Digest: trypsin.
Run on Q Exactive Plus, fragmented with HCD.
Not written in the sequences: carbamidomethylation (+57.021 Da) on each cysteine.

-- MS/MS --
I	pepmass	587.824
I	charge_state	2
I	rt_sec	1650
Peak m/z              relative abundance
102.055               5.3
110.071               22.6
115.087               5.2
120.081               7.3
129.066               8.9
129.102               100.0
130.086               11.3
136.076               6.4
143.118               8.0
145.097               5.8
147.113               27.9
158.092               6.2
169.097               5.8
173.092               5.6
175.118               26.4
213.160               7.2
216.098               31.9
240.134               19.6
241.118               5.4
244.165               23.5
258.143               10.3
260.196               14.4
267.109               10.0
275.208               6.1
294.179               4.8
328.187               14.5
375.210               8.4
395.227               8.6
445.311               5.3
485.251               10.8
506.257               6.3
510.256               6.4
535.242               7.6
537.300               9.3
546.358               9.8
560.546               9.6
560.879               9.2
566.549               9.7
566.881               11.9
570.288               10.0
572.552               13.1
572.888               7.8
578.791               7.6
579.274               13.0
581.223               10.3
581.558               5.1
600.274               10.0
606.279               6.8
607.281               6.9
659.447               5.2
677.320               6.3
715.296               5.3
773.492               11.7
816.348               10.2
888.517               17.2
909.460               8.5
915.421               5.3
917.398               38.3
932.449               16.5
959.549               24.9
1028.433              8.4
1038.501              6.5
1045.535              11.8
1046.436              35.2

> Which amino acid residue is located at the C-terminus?
Lysine, symbol K.

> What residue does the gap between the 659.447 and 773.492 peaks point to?
A gap of 114.045 fits asparagine (N), residue mass 114.043.

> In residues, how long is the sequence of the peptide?
11 residues long.

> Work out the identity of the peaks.
147.113 y1 +K, 275.208 y2 +K, 445.311 y4 +GL, 546.358 y5 +T, 659.447 y6 +L, 773.492 y7 +N, 888.517 y8 +D, 959.549 y9 +A, 537.300 y10 2+ +N, 216.098 b2 +TN, 129.102 y1-H2O, 130.086 y1-NH3, 506.257 b10-NH3 2+

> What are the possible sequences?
{"TNADNLTGLKK": 0.99}

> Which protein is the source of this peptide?
Metalloenzyme domain-containing protein (AXG93_1629s1050, A0A176WDI9), residues 2 to 12.